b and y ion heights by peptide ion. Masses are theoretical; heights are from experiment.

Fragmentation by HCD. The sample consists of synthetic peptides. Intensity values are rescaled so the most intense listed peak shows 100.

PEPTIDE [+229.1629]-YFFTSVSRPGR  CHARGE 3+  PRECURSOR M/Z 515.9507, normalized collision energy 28
175.12	45	y1
329.19	77	y3
336.20	11	y6++
393.23	39	b1
503.78	12	y9++
540.30	100	b2
572.33	38	y5
577.31	42	y10++
609.33	39	b8++
671.39	14	y6
686.37	53	b10++
687.37	41	b3
875.45	91	b5
974.52	12	b6

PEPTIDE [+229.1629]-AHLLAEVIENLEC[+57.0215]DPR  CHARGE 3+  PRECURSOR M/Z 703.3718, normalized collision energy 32
175.12	3	y1
219.64	1	b2++
272.17	75	y2
276.18	10	b3++
332.72	16	b4++
368.24	25	b5++
387.20	1	y3
432.76	100	b6++
438.27	12	b2
482.29	43	b7++
538.84	6	b8++
547.23	6	y4
551.35	14	b3
603.36	8	b9++
660.38	5	b10++
664.43	12	b4
676.27	14	y5
716.92	4	b11++
735.47	7	b5
789.36	8	y6
864.51	18	b6
903.40	17	y7
963.58	13	b7
1032.44	21	y8
1076.67	4	b8
1145.53	14	y9
1205.71	2	b9
1244.59	3	y10
1373.64	1	y11
1444.67	2	y12

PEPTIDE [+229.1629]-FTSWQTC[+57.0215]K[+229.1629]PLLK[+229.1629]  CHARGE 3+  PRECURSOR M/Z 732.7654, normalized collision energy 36
350.25	4	y4++
376.28	62	y1
377.24	26	b1
478.29	14	b2
489.36	24	y2
528.88	11	y5++
565.32	24	b3
602.44	8	y3
608.90	15	y6++
659.42	18	y7++
699.50	100	y4
749.40	52	b8++
751.40	13	b4
816.49	12	y9++
854.47	19	b10++
860.01	17	y10++
879.46	18	b5
910.53	25	y11++
911.01	32	b11++
980.50	9	b6
1056.75	7	y5
1140.53	12	b7
1216.79	5	y6
1317.83	5	y7

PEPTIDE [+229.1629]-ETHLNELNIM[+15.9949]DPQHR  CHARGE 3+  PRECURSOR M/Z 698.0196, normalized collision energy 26
175.12	13	y1
299.16	13	b3++
355.71	7	b4++
412.73	33	b5++
477.25	100	b6++
513.74	7	y8++
533.79	47	b7++
537.29	80	y4
590.81	80	b8++
597.32	20	b3
647.35	33	b9++
652.32	13	y5
710.40	13	b4
720.87	13	b10++
778.38	40	b11++
799.35	33	y6
912.44	13	y7
953.49	13	b6
1026.48	33	y8
1066.57	7	b7
1139.56	7	y9